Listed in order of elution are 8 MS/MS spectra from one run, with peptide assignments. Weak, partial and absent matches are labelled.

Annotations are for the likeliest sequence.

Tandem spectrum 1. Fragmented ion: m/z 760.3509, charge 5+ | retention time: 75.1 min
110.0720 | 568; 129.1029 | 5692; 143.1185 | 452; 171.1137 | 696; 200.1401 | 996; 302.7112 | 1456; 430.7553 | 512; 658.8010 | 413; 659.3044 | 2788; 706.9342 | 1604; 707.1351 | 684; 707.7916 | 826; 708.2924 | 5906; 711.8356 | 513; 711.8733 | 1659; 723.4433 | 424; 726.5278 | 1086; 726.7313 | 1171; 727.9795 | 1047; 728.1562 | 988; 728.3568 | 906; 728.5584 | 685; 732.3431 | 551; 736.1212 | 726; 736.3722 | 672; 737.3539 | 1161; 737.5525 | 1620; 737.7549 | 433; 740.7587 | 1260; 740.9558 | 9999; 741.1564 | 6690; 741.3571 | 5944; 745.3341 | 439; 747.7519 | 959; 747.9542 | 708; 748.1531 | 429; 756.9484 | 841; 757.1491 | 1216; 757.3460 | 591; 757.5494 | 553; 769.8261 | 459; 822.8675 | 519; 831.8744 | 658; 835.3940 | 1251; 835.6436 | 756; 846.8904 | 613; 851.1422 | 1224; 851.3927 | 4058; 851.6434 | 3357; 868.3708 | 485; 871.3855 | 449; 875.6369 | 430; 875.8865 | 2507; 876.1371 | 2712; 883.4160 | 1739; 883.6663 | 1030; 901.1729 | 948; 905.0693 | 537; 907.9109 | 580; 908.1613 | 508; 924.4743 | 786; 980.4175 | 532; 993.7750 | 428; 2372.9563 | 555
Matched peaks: 110.0720 -> imm H, 129.1029 -> y_1-H2O, 143.1185 -> a_2, 171.1137 -> b_2, 430.7553 -> b_8++, 723.4433 -> b_7, 732.3431 -> y_13++, 740.7587 -> precursor-H3PO4^5, 756.9484 -> precursor-NH3^5, 757.1491 -> precursor-NH3^5 isotope, 757.3460 -> precursor-NH3^5 2nd isotope, 757.5494 -> precursor-NH3^5 3rd isotope, 924.4743 -> y_8
Suggested sequence: VAKPDLVHQEAVDKEESY(ph)ESSGEHESLTM(ox)ESLK (40%) or VAKPDLVHQEAVDKEES(ph)YESSGEHESLTM(ox)ESLK (10%) or VAKPDLVHQEAVDKEESYES(ph)SGEHESLTM(ox)ESLK (10%) or another sequence or form (40%)
Measured neutral mass: 3796.718 Da

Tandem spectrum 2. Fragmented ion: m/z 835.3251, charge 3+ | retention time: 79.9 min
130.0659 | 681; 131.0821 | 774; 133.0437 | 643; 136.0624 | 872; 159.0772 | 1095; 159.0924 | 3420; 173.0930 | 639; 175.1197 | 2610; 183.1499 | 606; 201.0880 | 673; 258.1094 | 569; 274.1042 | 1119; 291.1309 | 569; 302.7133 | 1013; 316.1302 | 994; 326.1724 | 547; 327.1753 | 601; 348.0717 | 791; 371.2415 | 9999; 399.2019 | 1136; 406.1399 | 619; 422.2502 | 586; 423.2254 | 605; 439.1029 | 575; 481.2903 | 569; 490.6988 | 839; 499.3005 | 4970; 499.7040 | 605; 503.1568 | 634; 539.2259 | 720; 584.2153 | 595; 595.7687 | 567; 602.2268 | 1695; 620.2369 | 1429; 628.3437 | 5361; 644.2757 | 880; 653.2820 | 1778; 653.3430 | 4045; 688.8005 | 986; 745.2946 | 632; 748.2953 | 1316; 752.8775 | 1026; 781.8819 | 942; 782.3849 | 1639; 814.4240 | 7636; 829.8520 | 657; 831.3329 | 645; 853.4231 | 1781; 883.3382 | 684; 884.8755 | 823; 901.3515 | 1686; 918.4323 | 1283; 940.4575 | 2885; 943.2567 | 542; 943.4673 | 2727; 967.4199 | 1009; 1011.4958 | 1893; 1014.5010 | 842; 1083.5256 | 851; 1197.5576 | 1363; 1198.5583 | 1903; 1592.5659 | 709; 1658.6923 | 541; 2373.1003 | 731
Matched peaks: 131.0821 -> a_2, 133.0437 -> imm C(cam), 159.0772 -> b_2, 159.0924 -> imm W, 173.0930 -> internal AE-CO, 175.1197 -> y_1, 201.0880 -> internal AE, 258.1094 -> internal EQ, 274.1042 -> b_3, 316.1302 -> internal EW, 371.2415 -> y_3, 399.2019 -> y_6-NH3++, 481.2903 -> y_4-H2O, 499.3005 -> y_4, 503.1568 -> b_5-H2O, 602.2268 -> b_6-H2O, 620.2369 -> b_6, 628.3437 -> y_5, 748.2953 -> b_7, 814.4240 -> y_6, 829.8520 -> y_14-H3PO4++, 831.3329 -> b_8-H2O, 943.4673 -> y_7, 1014.5010 -> y_8, 1083.5256 -> y_9-H3PO4, 1198.5583 -> y_10-H3PO4, 1592.5659 -> b_15-H3PO4, 1658.6923 -> y_14-H3PO4
Suggested sequence: SADC(cam)SVQTDDEDS(ph)AEWEQPVR (99%)
Share of listed intensity explained: 60%
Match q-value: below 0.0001
Measured neutral mass: 2502.953 Da
Order not shown by the fragments: S1-A2, C4-V6, T8-S13, P19-V20

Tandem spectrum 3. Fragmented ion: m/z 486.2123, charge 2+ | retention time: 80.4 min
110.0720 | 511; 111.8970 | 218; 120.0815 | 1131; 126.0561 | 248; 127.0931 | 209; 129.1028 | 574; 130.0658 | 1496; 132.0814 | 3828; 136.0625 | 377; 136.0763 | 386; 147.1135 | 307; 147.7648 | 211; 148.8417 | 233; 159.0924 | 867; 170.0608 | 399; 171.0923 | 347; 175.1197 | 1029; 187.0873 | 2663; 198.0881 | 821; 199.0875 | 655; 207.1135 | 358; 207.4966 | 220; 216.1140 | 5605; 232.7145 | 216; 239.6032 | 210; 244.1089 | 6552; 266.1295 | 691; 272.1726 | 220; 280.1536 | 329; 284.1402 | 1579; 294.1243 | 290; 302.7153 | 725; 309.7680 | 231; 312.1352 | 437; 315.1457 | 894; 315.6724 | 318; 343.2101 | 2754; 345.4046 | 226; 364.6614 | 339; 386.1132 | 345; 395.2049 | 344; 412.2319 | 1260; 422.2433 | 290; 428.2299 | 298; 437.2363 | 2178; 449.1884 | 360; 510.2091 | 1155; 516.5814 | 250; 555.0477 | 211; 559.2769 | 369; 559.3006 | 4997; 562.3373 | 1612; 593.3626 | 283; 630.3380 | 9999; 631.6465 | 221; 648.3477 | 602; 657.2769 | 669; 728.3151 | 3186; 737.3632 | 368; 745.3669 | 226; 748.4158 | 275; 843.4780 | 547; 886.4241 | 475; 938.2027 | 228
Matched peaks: 120.0815 -> imm F, 159.0924 -> imm W, 175.1197 -> y_1, 216.1140 -> a_2, 244.1089 -> b_2, 280.1536 -> y_5-H3PO4++, 315.1457 -> b_3, 315.6724 -> y_6-H3PO4++, 343.2101 -> y_3, 364.6614 -> y_6++, 386.1132 -> internal AFS(ph), 412.2319 -> y_4-H3PO4, 449.1884 -> y_7-NH3++, 510.2091 -> y_4, 559.3006 -> y_5-H3PO4, 630.3380 -> y_6-H3PO4, 657.2769 -> y_5, 728.3151 -> y_6
Suggested sequence: GWAFS(ph)PAR (99%)
Share of listed intensity explained: 60%
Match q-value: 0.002
Measured neutral mass: 970.410 Da
Order not shown by the fragments: G1-W2, P6-A7

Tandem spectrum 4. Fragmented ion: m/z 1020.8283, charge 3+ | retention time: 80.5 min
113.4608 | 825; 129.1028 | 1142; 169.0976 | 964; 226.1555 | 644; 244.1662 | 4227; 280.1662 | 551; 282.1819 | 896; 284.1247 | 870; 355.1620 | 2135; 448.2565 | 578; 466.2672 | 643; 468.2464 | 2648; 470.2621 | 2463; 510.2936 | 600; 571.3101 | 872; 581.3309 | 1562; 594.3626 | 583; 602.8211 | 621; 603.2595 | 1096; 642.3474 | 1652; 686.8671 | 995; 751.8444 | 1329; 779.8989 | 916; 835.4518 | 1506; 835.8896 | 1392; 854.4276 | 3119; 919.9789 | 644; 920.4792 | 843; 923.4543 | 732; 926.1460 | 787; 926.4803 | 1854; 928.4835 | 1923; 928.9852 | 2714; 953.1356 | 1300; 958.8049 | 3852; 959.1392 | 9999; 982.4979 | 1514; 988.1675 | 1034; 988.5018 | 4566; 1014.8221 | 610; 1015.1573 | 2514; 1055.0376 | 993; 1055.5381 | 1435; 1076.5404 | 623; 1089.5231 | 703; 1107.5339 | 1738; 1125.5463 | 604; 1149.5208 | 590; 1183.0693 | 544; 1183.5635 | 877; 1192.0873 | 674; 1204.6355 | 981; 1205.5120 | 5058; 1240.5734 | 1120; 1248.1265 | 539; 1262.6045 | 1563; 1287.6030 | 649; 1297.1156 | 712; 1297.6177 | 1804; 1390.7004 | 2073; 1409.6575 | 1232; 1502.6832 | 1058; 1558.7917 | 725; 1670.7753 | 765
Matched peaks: no ion series assigned
Suggested sequence: unknown
Measured neutral mass: 3059.463 Da

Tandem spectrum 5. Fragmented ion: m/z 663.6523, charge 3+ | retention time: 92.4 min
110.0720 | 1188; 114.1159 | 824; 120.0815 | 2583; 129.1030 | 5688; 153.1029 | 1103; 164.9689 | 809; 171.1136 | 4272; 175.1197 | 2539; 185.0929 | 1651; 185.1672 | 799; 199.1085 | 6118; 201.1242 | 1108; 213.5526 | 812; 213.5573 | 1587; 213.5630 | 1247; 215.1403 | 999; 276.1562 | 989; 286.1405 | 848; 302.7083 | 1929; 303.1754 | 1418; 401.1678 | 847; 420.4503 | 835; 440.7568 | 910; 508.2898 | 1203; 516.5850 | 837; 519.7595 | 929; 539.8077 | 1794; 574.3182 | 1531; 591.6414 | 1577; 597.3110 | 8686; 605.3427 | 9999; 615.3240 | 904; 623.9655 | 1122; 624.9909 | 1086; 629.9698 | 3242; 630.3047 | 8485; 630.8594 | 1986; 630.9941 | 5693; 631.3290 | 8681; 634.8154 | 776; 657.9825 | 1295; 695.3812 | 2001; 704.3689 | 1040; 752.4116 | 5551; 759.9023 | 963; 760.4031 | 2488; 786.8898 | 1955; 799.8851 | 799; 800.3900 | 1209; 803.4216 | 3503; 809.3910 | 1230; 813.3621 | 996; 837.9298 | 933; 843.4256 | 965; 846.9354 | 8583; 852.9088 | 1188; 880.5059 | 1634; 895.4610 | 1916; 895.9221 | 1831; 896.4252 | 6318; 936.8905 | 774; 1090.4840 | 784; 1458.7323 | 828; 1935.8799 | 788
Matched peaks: 120.0815 -> imm F, 171.1136 -> a_2, 175.1197 -> y_1, 185.0929 -> internal PS, 199.1085 -> b_2, 286.1405 -> b_3, 303.1754 -> y_5++, 401.1678 -> internal PSSE, 440.7568 -> y_7++, 508.2898 -> y_4, 539.8077 -> y_9++, 574.3182 -> y_10-H3PO4++, 605.3427 -> y_5, 629.9698 -> y_16+++, 630.8594 -> y_11-H3PO4++, 630.9941 -> precursor-H3PO4+++, 631.3290 -> precursor-H3PO4+++ isotope, 657.9825 -> precursor-NH3+++, 695.3812 -> y_12-H3PO4++, 752.4116 -> y_6, 759.9023 -> y_13-H3PO4++, 799.8851 -> y_13-H2O++, 800.3900 -> y_13-H2O++ isotope, 803.4216 -> y_14-H3PO4++, 813.3621 -> b_8-H3PO4, 846.9354 -> y_15-H3PO4++, 880.5059 -> y_7, 895.4610 -> y_16-H3PO4++, 895.9221 -> y_15++
Suggested sequence: TPSSEEIS(ph)PTKFPGLYR (99%)
Share of listed intensity explained: 57%
Measured neutral mass: 1987.935 Da
Order not shown by the fragments: S4-S8, P9-T10, G14-Y16

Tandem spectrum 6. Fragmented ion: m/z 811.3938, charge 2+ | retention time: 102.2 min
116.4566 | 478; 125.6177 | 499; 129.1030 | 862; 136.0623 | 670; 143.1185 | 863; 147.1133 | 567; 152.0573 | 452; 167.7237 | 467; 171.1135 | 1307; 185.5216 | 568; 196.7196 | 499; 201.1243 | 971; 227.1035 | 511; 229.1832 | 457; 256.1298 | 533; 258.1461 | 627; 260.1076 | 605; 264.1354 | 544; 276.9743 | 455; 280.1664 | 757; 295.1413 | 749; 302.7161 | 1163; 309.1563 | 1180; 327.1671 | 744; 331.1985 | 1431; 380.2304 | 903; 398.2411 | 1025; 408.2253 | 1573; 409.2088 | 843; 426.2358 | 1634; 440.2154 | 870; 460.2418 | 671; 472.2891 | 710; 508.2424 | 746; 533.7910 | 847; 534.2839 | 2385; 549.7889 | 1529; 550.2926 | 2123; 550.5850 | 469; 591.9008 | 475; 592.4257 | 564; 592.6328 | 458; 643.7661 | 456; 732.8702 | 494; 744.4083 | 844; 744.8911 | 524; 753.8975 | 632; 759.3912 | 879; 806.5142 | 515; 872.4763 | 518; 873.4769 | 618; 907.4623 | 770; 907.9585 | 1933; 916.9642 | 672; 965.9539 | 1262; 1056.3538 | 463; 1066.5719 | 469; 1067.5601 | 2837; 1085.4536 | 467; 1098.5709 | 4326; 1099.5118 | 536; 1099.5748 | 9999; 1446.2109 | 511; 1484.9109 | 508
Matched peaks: 129.1030 -> y_1-H2O, 143.1185 -> a_2, 147.1133 -> y_1, 171.1135 -> b_2, 258.1461 -> b_3, 327.1671 -> b_4-H3PO4, 331.1985 -> y_3, 426.2358 -> b_5-H3PO4, 460.2418 -> y_4, 549.7889 -> y_10++, 759.3912 -> y_7, 872.4763 -> y_8, 1098.5709 -> y_10
Suggested sequence: GLSS(ph)VPEIAEVEPSK (95%) or GLS(ph)SVPEIAEVEPSK (5%)
Share of listed intensity explained: 24%
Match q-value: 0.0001
Measured neutral mass: 1620.773 Da
Order not shown by the fragments: G1-L2, S4-V5, P6-E7, A9-V11, P13-S14

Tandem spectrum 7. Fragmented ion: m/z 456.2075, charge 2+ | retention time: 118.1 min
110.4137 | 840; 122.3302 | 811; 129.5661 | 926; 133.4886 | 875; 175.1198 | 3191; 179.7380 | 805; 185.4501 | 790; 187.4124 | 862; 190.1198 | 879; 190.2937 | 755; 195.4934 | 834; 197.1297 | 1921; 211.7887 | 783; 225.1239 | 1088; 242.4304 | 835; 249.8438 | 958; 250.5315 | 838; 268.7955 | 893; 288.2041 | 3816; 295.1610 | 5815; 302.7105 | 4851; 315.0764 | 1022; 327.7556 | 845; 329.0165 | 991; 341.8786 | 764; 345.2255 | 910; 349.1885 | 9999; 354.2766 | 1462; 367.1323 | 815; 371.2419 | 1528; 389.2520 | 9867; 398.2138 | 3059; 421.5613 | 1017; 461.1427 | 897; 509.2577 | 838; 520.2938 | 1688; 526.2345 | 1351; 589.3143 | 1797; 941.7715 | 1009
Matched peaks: 175.1198 -> y_1, 197.1297 -> a_2, 225.1239 -> b_2, 288.2041 -> y_2, 295.1610 -> y_5-H3PO4++, 371.2419 -> y_3-H2O, 389.2520 -> y_3, 520.2938 -> y_4, 526.2345 -> b_5-H3PO4, 589.3143 -> y_5-H3PO4
Suggested sequence: (pyro)-QLS(ph)MTLR (99%)
Share of listed intensity explained: 44%
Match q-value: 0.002
Measured neutral mass: 910.400 Da
Order not shown by the fragments: Q1-L2

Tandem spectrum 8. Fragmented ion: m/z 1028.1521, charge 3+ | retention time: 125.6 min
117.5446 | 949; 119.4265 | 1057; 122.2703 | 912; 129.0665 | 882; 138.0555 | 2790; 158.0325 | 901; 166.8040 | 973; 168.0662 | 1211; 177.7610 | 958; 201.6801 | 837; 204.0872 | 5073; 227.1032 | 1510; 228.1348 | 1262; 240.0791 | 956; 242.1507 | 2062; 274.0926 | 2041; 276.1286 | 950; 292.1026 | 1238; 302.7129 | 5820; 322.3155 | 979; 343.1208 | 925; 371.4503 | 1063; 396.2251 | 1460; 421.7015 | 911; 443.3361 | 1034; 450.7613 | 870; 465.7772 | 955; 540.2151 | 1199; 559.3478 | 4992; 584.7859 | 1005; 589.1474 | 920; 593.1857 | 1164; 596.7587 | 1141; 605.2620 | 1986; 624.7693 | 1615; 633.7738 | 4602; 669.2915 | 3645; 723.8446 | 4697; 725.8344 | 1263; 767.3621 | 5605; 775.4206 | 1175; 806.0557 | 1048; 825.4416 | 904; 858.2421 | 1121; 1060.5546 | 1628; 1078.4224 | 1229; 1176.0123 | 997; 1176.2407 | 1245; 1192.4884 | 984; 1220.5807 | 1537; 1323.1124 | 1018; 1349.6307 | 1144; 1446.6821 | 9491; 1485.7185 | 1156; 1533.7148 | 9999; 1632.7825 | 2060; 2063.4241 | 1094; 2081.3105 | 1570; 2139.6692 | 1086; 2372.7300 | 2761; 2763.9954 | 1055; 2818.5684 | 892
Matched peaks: 228.1348 -> b_2, 242.1507 -> internal LGA, 396.2251 -> b_4-H3PO4, 559.3478 -> y_5, 723.8446 -> y_13++, 767.3621 -> y_14++, 775.4206 -> y_7, 1060.5546 -> y_10, 1078.4224 -> b_10-H2O, 1192.4884 -> b_11-NH3, 1220.5807 -> y_11, 1349.6307 -> y_12, 1446.6821 -> y_13, 1533.7148 -> y_14, 1632.7825 -> y_15
Suggested sequence: QVS(ph)VTNDGSQLGALVSPEC(cam)GDLSEPTTLK (45%) or QVSVTNDGS(ph)QLGALVSPEC(cam)GDLSEPTTLK (25%) or QVSVT(ph)NDGSQLGALVSPEC(cam)GDLSEPTTLK (20%)
Measured neutral mass: 3081.434 Da

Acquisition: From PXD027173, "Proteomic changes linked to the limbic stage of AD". Sample from Homo sapiens. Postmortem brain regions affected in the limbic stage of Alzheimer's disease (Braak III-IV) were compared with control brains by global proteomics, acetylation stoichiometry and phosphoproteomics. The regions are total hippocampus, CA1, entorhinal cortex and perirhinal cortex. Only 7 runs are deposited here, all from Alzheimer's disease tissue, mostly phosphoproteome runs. Sample conditions: material: brain tissue, perirhinal cortex; clinical group: Alzheimer's disease (Braak stage III-IV); extract: Fe(III)-IMAC phosphopeptide enrichment. Protease for the digest: trypsin. For these measurements the instrument was Q Exactive HF and fragmentation was done by HCD.